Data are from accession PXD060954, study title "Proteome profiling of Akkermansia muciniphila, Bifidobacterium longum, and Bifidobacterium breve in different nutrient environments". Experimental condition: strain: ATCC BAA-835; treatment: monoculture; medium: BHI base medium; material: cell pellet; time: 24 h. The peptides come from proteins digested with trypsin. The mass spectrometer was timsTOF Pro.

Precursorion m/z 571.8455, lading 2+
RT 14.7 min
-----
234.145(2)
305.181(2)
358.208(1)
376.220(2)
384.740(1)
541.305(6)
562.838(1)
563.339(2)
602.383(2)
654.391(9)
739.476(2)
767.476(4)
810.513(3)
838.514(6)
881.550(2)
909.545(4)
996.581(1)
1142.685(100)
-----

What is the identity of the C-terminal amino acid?
Lysine, K.

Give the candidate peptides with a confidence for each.
RVLGDLIAASK (secure)

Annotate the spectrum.
234.145 y2+, 305.181 y3+, 358.208 y4-H2O+, 376.220 y4+, 541.305 b5+, 562.838 precursor-H2O++, 563.339 precursor-NH3++, 602.383 y6+, 654.391 b6+, 739.476 a7+, 767.476 b7+, 810.513 a8+, 838.514 b8+, 881.550 a9+, 909.545 b9+, 996.581 b10+, 1142.685 precursor+

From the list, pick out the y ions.
y2, y3, y4 and y6.

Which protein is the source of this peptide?
Large ribosomal subunit protein uL4 (rplD, B2UMT9), residues 107 to 117.

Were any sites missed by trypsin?
Missed cleavages: 1; C-terminal to R1.

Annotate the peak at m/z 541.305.
The peak at m/z 541.305 is assigned to b5+, which represents the first 5 residues (RVLGD), charge 1+.